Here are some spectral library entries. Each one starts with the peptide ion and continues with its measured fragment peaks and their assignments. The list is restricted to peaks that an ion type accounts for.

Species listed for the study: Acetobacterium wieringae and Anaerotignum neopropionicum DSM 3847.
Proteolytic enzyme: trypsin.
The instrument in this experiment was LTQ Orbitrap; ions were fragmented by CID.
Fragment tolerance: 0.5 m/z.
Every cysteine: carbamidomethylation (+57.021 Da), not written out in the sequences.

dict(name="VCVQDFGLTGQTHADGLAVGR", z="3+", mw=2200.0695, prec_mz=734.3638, peakList=[
    (260.09,6,"b2"),
    (359.27,4,"b3"),
    (591.51,11,"y12 2+"),
    (602.45,4,"b5"),
    (641.93,15,"y13 2+"),
    (687.36,3,"y7"),
    (727.08,10,"y15 2+"),
    (758.52,3,"y8"),
    (788.35,4,"b7-H2O"),
    (800.41,28,"y16 2+"),
    (858.13,29,"y17 2+"),
    (922.14,34,"y18 2+"),
    (971.80,100,"y19 2+"),
    (996.59,4,"y10"),
    (997.52,3,"y10 iso1"),
    (1051.50,3,"y20 2+")
])
Probability correct: 99%